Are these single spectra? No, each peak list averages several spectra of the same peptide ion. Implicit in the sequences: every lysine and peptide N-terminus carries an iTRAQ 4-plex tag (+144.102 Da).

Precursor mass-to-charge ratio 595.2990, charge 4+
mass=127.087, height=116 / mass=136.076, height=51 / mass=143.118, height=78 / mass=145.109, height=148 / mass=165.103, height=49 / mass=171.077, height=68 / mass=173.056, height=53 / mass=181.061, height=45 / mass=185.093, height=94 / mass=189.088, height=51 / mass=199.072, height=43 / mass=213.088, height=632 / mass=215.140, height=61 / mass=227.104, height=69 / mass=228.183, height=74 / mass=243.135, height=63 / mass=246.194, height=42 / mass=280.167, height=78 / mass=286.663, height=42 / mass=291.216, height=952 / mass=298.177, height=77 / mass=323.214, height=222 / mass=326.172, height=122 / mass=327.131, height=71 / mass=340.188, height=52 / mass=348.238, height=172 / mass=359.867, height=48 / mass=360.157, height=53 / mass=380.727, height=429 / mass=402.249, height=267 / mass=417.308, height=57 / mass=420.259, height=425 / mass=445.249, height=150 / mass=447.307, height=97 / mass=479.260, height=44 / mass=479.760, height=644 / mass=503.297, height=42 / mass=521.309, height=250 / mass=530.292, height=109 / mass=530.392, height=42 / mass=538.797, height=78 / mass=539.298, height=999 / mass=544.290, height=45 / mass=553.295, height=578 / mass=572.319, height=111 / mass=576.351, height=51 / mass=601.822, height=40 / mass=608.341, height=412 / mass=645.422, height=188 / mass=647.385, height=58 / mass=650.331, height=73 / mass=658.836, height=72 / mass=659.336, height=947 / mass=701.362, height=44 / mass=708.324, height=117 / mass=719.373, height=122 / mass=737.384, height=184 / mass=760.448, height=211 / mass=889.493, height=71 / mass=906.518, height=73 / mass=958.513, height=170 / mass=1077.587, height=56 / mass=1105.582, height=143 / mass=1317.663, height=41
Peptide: KIDDES[+79.9663]FPDLLESTEK
Confidence: 0.99
Mods: phosphorylation on S6 | Calculated monoisotopic mass: 2377.1667 Da | Explained intensity: 72% | Bonds covered: 11 of 15 | Protein: Uncharacterized protein MAL13P1.336 (MAL13P1.336, Q8ID39) | Position in protein: 103-118 | Organism: Plasmodium falciparum | Stretches of unproven order: S6-D9
Fragment ions: tag ion (145.11), int ST-H2O (171.08), int PD-CO (185.09), int ST (189.09), int PD (213.09), int LE-CO (215.14), int LE (243.14), y1 (291.22), b3++ (323.21), int PDL (326.17), int FPD (360.16), b4++ (380.73), y2-H2O (402.25), b1 (417.31), y2 (420.26), b5++ (445.25), b6-H3PO4++ (479.76), y3-H2O (503.30), y3 (521.31), b2 (530.39), b7-H3PO4++ (553.30), b8-H3PO4++ (601.82), y4 (608.34), b3 (645.42), b9-H3PO4++ (659.34), b9++ (708.32), y5-H2O (719.37), y5 (737.38), b4 (760.45), b5 (889.49), b6-H3PO4 (958.51), b7-H3PO4 (1105.58), b9-H3PO4 (1317.66)

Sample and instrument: The biological source of the sample is Plasmodium falciparum. Ion dissociation was performed by HCD.